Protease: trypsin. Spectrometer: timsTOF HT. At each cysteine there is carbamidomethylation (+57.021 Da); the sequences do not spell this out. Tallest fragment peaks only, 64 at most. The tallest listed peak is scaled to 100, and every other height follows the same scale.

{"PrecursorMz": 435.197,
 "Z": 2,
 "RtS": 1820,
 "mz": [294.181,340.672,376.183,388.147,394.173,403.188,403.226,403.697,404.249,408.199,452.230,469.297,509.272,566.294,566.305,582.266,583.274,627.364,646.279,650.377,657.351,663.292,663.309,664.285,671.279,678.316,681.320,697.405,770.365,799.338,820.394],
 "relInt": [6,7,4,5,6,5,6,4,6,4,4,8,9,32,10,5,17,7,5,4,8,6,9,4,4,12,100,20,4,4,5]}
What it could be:
- GMDGSQFK: 0.99
Modifications: none; Calculated mass: 868.3749 Da; Intensity explained: 50%; Bonds covered: 4 of 7; Observed mass: 868.379 Da; Residues whose order the peaks leave open: G1-M2, S5-Q6, F7-K8
Fragment ions: y2 (294.18), y4 (509.27), y5 (566.29), y6 (681.32), y6-H2O (663.31), y6-NH3 (664.29), int. DGSQ (388.15)